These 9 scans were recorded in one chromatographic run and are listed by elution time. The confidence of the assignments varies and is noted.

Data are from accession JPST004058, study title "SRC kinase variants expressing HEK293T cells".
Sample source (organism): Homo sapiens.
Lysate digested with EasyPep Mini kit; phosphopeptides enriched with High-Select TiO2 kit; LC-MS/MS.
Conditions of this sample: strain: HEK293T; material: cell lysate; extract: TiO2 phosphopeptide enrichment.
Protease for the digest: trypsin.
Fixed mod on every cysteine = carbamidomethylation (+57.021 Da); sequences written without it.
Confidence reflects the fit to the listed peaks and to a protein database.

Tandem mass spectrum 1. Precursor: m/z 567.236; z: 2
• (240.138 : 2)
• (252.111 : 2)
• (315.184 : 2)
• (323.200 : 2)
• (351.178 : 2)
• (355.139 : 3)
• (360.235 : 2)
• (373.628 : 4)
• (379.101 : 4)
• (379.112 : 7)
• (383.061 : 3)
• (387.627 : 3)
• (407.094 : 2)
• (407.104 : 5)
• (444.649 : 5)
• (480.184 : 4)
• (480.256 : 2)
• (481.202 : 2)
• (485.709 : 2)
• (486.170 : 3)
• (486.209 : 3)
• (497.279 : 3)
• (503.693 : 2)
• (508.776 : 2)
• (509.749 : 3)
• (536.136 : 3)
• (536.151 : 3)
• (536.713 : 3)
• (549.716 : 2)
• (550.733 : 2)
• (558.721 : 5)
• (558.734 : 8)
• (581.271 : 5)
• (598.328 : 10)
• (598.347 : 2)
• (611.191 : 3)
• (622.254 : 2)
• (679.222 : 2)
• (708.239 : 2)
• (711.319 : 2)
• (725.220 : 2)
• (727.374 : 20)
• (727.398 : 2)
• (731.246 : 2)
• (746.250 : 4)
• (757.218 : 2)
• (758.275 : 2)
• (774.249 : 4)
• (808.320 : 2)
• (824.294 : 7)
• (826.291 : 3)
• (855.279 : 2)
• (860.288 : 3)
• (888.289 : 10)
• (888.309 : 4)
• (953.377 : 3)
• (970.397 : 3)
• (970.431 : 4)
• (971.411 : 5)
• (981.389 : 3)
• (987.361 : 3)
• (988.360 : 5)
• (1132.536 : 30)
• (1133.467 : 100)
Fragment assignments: y4 at 497.279 | y5 at 598.328 | y6 at 727.374 | y7 at 970.397 | y7 2+ at 485.709 | b2 at 407.104 | b3 at 536.136 | b5 at 774.249 | b5 2+ at 387.627 | b6 at 888.289 | b6 2+ at 444.649 | b7 at 987.361 | y4-NH3 at 480.256 | y7-NH3 at 953.377 | a2 at 379.101 | a5 at 746.250 | prec-NH3 2+ at 558.721 | prec at 1133.467 | internal HNV at 351.178
Rank 1: YY[Phospho]ETHNVK (high, 98%)
From protein: Nucleolar GTP-binding protein 2 (GNL2, Q13823)
Species: Homo sapiens

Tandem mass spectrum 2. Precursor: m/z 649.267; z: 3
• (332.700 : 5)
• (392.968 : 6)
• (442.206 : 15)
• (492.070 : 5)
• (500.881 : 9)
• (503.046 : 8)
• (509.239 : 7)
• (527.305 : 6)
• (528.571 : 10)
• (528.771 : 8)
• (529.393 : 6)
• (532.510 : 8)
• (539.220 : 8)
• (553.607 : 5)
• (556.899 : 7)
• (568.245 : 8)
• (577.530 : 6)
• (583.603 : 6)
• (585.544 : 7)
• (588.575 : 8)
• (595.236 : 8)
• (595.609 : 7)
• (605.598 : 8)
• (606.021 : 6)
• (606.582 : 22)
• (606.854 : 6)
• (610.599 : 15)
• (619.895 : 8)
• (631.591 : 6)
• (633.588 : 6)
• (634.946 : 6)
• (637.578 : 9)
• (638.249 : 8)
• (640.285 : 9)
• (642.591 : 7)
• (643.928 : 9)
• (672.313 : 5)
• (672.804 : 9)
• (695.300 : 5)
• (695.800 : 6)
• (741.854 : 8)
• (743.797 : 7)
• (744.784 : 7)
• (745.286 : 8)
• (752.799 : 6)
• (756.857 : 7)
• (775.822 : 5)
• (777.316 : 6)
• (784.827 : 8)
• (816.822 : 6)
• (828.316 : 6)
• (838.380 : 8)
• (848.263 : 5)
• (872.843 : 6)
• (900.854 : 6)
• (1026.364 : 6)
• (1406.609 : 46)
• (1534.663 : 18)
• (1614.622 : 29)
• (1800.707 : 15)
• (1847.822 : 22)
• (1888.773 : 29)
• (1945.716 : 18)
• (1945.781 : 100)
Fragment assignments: y11 2+ at 752.799 | y12 2+ at 816.822 | y14 3+ at 606.582 | y15 at 1888.773 | b5 at 442.206 | y4-H2O at 527.305 | y11-H3PO4 at 1406.609 | y11-H2O 2+ at 743.797 | y12-H3PO4 at 1534.663 | y12-H2O at 1614.622 | y12-CH4SO 2+ at 784.827 | y14-NH3 at 1800.707 | y14-NH3 2+ at 900.854 | prec at 1945.781
Rank 1: GAGQQQS[Phospho]QEM[Oxidation]MEVDRR (very low, 30%) or GAGQQQS[Phospho]QEMM[Oxidation]EVDRR (very low, 30%)

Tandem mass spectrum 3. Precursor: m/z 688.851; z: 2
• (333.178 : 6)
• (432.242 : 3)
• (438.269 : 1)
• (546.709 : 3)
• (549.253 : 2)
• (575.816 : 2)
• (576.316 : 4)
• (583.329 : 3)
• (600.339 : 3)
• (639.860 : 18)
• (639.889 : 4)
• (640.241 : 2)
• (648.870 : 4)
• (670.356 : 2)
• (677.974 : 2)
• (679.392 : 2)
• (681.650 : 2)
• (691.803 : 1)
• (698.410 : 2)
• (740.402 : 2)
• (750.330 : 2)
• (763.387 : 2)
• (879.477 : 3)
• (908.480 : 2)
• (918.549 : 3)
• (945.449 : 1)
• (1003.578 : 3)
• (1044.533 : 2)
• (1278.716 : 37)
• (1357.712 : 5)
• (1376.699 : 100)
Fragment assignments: y3 at 333.178 | y4 at 432.242 | y6 at 600.339 | b9 at 945.449 | b10 at 1044.533 | y8-H3PO4 at 740.402 | y10-H3PO4 at 908.480 | y12-H3PO4 2+ at 583.329 | b7-H3PO4 at 679.392 | b11-H3PO4 at 1003.578 | prec-H3PO4 2+ at 639.860 | prec at 1376.699
Rank 1: LTRPAAS[Phospho]PAVGEK (fairly high, 95%)
From protein: CLK4-associating serine/arginine rich protein (CLASRP, Q8N2M8)
Species: Homo sapiens

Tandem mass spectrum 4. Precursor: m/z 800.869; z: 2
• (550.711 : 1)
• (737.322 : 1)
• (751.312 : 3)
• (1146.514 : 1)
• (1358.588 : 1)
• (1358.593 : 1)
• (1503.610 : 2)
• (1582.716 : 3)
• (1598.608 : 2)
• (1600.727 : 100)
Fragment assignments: y9 at 1146.514 | y11 at 1358.588 | prec at 1600.727
Rank 1: KNPDSQY[Phospho]GELIEK (low, 45%) or KNPDS[Phospho]QYGELIEK (very low, 15%)

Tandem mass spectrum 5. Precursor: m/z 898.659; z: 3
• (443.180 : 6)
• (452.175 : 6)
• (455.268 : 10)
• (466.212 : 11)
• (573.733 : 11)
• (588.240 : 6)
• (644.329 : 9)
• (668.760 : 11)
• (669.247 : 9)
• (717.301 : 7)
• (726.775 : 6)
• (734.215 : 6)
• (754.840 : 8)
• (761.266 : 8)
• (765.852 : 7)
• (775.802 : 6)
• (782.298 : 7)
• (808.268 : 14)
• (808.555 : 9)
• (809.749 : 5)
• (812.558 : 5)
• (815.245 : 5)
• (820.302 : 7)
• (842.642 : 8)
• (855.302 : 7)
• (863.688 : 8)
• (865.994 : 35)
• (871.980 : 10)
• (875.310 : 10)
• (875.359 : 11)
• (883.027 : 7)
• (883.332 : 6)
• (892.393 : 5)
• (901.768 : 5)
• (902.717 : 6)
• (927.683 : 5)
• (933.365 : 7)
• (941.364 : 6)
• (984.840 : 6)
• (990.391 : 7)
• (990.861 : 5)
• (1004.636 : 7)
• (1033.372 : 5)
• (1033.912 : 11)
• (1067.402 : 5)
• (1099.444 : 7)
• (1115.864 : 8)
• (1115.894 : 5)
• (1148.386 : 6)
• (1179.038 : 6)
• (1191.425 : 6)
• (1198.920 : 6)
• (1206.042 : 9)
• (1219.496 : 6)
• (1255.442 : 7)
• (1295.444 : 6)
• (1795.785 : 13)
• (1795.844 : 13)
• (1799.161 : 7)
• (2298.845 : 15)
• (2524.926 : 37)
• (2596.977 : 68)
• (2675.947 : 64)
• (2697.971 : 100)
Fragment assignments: y10 at 1255.442 | y17 2+ at 1033.372 | y19 2+ at 1148.386 | y20 2+ at 1198.920 | y8-H3PO4 at 933.365 | y20-H3PO4 at 2298.845 | y22-H3PO4 at 2524.926 | prec-H3PO4 3+ at 865.994
Rank 1: APETDDSFSDVDCHSNQEDT[Phospho]GCK (low, 45%) or APETDDSFSDVDCHS[Phospho]NQEDTGCK (very low, 30%) or APETDDS[Phospho]FSDVDCHSNQEDTGCK (very low, 10%) or APETDDSFS[Phospho]DVDCHSNQEDTGCK (very low, 10%)
From protein: Protein PMS2CL (PMS2CL, Q68D20)
Species: Homo sapiens

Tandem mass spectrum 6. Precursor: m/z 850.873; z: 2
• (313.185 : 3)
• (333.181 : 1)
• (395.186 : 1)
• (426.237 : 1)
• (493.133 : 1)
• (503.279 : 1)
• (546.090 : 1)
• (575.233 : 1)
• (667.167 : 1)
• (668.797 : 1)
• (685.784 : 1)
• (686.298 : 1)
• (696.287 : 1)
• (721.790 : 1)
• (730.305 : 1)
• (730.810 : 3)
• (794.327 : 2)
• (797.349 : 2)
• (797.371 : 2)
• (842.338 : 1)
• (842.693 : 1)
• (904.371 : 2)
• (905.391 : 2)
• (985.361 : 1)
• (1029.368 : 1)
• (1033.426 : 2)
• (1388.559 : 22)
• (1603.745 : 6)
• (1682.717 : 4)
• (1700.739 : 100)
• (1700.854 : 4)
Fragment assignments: y3 at 333.181 | y5 at 503.279 | y8 at 904.371 | y9 at 1033.426 | y12 at 1388.559 | y13 2+ at 730.305 | y15 2+ at 794.327 | b4 at 313.185 | b8 at 797.371 | y12-H2O 2+ at 685.784 | y13-NH3 2+ at 721.790 | prec at 1700.739
Rank 1: LGAAPEEESAY[Phospho]VAGEK (medium, 70%) or LGAAPEEES[Phospho]AYVAGEK (very low, 20%)
From protein: NSFL1 cofactor p47 (NSFL1C, Q9UNZ2)
Species: Homo sapiens

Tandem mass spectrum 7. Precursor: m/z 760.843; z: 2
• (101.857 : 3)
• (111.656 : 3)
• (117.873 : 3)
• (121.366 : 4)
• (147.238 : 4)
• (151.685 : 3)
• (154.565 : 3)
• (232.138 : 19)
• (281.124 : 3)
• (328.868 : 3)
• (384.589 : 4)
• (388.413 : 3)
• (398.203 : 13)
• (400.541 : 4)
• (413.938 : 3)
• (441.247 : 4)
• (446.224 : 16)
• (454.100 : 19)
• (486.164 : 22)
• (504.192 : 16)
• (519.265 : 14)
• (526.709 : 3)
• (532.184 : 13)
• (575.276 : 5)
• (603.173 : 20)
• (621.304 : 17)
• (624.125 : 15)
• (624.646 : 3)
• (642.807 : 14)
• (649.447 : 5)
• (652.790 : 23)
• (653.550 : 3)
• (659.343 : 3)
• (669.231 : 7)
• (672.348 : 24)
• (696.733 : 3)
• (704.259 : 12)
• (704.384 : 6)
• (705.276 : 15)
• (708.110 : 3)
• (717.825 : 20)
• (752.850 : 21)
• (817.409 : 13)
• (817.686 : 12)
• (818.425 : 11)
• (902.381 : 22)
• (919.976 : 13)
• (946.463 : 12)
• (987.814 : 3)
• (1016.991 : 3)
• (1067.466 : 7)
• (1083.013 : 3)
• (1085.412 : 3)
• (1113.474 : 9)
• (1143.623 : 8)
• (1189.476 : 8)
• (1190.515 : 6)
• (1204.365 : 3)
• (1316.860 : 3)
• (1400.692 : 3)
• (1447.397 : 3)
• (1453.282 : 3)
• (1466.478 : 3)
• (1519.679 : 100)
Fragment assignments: y2 at 232.138 | y8 at 817.409 | y9 at 946.463 | y10 at 1189.476 | b5 at 704.259 | b9-H2O at 1113.474
Rank 1: AFLY[Phospho]EPTTQASGR (fairly high, 90%)
From protein: Histone-lysine N-methyltransferase, H3 lysine-36 specific (NSD1, Q96L73)
Species: Homo sapiens

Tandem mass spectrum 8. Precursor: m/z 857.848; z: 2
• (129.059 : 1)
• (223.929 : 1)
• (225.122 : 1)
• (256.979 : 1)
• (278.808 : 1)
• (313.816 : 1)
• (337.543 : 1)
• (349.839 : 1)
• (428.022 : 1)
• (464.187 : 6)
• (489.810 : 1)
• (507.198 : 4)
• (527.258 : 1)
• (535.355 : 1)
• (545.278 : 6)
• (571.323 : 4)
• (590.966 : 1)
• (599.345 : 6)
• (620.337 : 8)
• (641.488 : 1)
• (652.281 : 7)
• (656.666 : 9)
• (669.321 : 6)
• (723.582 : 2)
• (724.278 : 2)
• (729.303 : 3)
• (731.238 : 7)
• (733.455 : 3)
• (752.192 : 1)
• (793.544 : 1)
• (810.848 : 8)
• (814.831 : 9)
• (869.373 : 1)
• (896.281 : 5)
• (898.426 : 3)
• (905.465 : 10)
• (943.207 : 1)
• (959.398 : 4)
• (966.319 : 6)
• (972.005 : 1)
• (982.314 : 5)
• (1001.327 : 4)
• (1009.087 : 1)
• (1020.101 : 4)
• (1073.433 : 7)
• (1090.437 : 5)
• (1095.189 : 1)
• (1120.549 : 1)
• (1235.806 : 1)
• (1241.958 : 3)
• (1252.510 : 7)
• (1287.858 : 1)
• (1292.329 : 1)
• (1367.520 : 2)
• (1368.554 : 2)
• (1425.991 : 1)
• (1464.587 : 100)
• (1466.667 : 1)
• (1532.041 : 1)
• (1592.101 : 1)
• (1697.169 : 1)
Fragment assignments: y5 at 571.323 | y10 at 1252.510 | y11 at 1367.520 | y12 at 1464.587 | y12-NH3 2+ at 724.278 | b7-H2O at 982.314
Rank 1: SYPDYMY[Phospho]GSPGELR (low, 45%) or SYPDY[Phospho]MYGSPGELR (low, 45%)
From protein: Homeobox protein Hox-C9 (HOXC9, P31274)
Species: Homo sapiens

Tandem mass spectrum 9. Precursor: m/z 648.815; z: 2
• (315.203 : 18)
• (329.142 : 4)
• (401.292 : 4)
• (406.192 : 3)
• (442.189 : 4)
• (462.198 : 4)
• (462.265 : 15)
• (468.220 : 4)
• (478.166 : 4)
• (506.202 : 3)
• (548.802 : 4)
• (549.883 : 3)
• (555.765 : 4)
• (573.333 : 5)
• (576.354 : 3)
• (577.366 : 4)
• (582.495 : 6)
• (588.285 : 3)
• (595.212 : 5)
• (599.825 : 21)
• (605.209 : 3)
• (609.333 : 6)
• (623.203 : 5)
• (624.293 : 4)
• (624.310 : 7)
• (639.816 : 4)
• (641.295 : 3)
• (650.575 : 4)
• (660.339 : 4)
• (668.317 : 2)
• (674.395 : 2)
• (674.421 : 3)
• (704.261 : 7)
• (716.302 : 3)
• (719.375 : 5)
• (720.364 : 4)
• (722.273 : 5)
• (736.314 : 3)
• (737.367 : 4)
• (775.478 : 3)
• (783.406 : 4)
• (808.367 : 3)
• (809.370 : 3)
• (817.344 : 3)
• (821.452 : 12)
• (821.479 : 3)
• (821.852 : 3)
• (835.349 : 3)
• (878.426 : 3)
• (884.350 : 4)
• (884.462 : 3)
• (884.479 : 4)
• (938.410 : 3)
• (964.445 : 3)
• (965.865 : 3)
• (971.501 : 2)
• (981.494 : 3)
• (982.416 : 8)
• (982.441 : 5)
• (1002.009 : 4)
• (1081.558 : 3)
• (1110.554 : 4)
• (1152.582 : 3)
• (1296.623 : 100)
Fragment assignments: y3 at 315.203 | y4 at 462.265 | y6 at 674.421 | y7 at 775.478 | b5 at 623.203 | b6 at 722.273 | b7 at 835.349 | b8 at 982.416 | b6-H3PO4 at 624.293 | b6-H2O at 704.261 | b7-H3PO4 at 737.367 | b7-H2O at 817.344 | b8-H3PO4 at 884.462 | b9-H3PO4 at 981.494 | a5 at 595.212 | prec-H3PO4 2+ at 599.825 | prec-H2O 2+ at 639.816 | prec at 1296.623
Rank 1: [Gln->pyro-Glu]-QKS[Phospho]DTVLFPAK (low, 50%) or [Gln->pyro-Glu]-QKSDT[Phospho]VLFPAK (low, 45%)
From protein: Protein DBF4 homolog A (DBF4, Q9UBU7)
Species: Homo sapiens